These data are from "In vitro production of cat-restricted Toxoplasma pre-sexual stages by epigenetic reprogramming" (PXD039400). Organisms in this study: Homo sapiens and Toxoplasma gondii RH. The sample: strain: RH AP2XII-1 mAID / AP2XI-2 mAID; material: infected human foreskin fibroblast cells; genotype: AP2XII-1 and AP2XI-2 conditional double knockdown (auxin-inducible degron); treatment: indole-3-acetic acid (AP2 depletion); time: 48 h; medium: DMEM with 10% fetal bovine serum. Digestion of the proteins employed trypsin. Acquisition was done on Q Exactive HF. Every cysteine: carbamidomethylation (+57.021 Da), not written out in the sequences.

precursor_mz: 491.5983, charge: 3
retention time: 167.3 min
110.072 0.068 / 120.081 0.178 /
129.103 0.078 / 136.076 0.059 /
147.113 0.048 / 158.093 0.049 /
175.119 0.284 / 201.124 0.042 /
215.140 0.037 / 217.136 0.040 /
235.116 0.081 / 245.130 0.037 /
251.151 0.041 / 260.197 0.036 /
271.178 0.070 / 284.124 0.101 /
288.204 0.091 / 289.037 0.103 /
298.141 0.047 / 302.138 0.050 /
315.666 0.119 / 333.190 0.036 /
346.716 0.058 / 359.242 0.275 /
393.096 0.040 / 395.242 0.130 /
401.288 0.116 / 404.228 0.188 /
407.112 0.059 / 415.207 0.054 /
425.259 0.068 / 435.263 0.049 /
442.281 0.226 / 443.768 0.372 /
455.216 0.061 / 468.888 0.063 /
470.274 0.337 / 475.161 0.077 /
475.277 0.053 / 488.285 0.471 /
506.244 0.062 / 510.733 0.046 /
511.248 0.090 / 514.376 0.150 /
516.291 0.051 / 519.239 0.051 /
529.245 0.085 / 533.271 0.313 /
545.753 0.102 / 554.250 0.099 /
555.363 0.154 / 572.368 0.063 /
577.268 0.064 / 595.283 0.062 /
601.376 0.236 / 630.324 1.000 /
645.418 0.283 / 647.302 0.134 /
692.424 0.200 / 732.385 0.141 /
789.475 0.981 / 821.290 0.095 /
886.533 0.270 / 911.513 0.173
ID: DSVLFPALPEASAR (prob. 90%)
Molecular formula: C66H105N17O21; Calculated monoisotopic mass: 1471.7671 Da; Mass error: +4.1 ppm; Matched intensity: 25%; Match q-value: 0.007; Protein: SAG-related sequence SRS48Q (TGVEG_207005, V4Z6Q4); Precursor neutral mass: 1471.773 Da
Fragment matches: imm F at 120.081, y1-17 at 158.093, y1 at 175.119, b3-18 at 284.124, internal-PEA at 298.141, b3 at 302.138, y6^2+ at 315.666, y3 at 333.190, y4 at 404.228, y5 at 533.271, y6 at 630.324